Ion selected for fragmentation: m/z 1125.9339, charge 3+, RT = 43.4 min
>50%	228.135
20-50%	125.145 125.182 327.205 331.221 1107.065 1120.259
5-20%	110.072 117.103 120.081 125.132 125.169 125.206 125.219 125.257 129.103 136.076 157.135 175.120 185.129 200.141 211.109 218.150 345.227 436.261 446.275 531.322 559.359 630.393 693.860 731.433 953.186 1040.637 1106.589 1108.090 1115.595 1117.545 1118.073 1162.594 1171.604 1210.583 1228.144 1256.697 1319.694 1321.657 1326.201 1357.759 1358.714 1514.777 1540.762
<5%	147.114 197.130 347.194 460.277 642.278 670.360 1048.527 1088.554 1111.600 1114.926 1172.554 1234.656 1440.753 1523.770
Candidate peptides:
1. NLYEMAGLRVPVIAVFSEGGSGGAEAIGLADRR [tentative]
Neutral mass: 3374.780 Da
Peak labels: 175.12 = y1 | 331.22 = y2 | 436.26 = y8++ | 693.86 = y15++ | 228.14 = b2 | 1048.53 = b9 | 670.36 = y6-NH3 | 1111.60 = y11-NH3 | 211.11 = b2-NH3 | 1514.78 = b31-NH3++ | 200.14 = a2 | 1120.26 = precursor-NH3+++ | 120.08 = F immonium | 136.08 = Y immonium

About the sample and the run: Species in the dataset: Nitratidesulfovibrio vulgaris str. Hildenborough and Methanococcus maripaludis S2. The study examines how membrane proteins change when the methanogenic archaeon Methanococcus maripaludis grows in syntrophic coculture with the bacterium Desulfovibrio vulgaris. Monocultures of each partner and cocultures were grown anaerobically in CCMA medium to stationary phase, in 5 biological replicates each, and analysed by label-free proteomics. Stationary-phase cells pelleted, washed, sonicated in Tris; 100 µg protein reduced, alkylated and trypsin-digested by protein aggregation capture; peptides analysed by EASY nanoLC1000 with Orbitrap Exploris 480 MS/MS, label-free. Recorded for this sample: material: whole cells; medium: CCMA medium, anaerobic, 37 °C; time: stationary phase. Protease for the digest: trypsin. Acquisition details: instrument Orbitrap Exploris 480, fragmentation HCD.